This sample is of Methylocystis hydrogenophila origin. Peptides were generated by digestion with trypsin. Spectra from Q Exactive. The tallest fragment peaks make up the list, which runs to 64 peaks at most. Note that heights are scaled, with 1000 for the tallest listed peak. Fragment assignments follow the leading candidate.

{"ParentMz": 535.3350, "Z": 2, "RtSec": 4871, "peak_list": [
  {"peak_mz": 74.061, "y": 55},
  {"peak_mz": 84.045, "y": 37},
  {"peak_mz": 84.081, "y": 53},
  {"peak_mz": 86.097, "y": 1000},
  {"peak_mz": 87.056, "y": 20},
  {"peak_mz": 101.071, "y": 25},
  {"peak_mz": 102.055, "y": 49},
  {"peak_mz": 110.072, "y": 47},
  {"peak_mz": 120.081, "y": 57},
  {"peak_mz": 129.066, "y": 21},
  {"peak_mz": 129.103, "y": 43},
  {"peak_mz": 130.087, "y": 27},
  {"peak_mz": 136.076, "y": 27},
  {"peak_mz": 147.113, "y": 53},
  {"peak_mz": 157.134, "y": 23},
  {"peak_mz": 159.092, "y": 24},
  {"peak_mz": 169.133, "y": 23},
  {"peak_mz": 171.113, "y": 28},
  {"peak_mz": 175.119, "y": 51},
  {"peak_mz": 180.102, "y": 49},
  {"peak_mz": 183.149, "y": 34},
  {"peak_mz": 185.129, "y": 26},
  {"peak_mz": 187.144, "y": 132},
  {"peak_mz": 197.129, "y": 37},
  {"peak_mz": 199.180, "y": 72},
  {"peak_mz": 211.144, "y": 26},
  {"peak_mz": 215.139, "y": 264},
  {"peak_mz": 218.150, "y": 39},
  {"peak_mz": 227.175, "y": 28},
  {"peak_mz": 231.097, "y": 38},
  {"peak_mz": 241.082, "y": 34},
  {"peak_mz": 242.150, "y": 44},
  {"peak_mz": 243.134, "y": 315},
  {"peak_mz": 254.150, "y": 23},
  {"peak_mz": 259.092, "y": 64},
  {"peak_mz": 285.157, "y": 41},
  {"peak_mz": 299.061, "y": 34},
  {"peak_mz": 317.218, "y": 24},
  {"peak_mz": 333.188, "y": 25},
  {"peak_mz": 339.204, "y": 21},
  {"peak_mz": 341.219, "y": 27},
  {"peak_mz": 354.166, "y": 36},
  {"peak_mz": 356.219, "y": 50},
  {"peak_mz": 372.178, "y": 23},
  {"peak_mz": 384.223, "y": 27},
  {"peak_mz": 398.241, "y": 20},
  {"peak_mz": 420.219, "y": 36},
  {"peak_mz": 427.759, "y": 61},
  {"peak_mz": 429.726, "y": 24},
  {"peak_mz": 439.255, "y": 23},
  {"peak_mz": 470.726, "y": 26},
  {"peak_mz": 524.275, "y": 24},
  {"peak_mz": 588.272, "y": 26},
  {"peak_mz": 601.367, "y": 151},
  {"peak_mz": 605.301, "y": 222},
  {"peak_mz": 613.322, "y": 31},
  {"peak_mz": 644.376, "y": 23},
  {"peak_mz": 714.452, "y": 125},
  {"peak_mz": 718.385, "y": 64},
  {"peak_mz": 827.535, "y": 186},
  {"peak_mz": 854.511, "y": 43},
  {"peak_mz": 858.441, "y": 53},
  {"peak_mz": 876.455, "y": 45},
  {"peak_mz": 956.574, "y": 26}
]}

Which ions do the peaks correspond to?
86.097 → imm L/I
243.134 → b2
215.139 → a2
827.535 → y8
601.367 → y6
714.452 → y7
199.180 → int(LL-CO)
147.113 → y1
84.081 → imm K-NH3
356.219 → b3
102.055 → imm E
129.103 → y1-H2O
285.157 → int(LGN)
218.150 → y2
84.045 → imm E-H2O
227.175 → int(LL)
171.113 → int(LG)
130.087 → y1-NH3
384.223 → int(GNLV)
956.574 → y9
317.218 → y3
87.056 → imm N
398.241 → int(LLGN)

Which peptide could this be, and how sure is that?
LELLGNLVAK (0.99)

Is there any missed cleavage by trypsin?
No missed cleavages.

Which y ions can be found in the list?
y1, y2, y3, y6, y7, y8 and y9.

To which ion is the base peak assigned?
m/z 86.097 is labelled imm L/I, which refers to the immonium ion of leucine or isoleucine.